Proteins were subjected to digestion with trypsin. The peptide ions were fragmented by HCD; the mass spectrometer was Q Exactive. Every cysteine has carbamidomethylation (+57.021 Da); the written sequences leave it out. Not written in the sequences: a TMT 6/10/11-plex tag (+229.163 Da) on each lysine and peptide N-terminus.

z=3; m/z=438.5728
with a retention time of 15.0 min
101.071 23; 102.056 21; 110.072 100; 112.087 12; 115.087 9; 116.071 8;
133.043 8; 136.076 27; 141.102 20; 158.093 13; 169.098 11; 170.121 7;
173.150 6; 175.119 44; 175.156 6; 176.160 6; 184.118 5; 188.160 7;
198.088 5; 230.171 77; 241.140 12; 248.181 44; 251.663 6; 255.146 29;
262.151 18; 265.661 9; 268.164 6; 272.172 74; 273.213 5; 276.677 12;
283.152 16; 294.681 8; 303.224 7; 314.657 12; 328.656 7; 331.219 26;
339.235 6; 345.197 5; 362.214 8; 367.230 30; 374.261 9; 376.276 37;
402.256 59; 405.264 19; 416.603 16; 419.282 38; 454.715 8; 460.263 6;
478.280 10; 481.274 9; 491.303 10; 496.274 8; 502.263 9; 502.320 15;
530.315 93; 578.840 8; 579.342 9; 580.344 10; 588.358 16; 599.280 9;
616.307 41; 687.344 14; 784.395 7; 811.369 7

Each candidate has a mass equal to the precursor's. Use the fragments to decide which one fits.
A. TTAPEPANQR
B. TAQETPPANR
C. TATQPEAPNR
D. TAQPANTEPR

The answer is D.

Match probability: 99%
Ions assigned:
b3	530.32
tag ion	230.17
y2	272.17
b2	402.26
y1	175.12
y5	616.31
y2-NH3	255.15
b1	331.22
Imm-Q	101.07
Imm-E	102.06
a3	502.32
y6	687.34
y1-NH3	158.09
Imm-R-NH3	112.09
y5-NH3	599.28
y4	502.26
a2	374.26
y7	784.40
a1	303.22